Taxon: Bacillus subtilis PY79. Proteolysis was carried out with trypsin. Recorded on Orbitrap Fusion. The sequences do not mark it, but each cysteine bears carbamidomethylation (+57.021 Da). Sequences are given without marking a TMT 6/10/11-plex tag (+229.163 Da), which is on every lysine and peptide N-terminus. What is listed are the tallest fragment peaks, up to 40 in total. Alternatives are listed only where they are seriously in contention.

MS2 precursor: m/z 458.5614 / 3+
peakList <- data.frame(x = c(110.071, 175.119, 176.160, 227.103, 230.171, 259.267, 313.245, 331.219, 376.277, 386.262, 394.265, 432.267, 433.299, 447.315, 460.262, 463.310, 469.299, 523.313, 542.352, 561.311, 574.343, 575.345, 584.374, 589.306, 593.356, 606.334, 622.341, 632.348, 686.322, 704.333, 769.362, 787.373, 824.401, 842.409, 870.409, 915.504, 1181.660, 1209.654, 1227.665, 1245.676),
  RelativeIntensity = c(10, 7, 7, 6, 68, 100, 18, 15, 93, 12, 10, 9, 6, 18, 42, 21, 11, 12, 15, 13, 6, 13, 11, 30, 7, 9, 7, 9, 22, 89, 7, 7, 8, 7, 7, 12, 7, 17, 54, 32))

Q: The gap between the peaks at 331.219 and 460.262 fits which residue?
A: The gap comes to 129.043. The residue that fits is glutamate (E), residue mass 129.043.

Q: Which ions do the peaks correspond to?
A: y1 376.28, y2 523.31, b1 331.22, b2 460.26, b3 589.31, b4 704.33, b4-H2O 686.32, b5-CH4SO 787.37, a2 432.27, a3 561.31, whole tag 230.17

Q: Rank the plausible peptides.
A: TEEDM[Oxidation]M[Oxidation]K (prob. 99%)

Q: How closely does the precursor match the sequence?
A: Theoretical m/z = 458.5613, thus error = +0.3 ppm.

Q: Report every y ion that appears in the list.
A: y1 and y2.

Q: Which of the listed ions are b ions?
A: b1, b2, b3 and b4.

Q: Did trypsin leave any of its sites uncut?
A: There are none.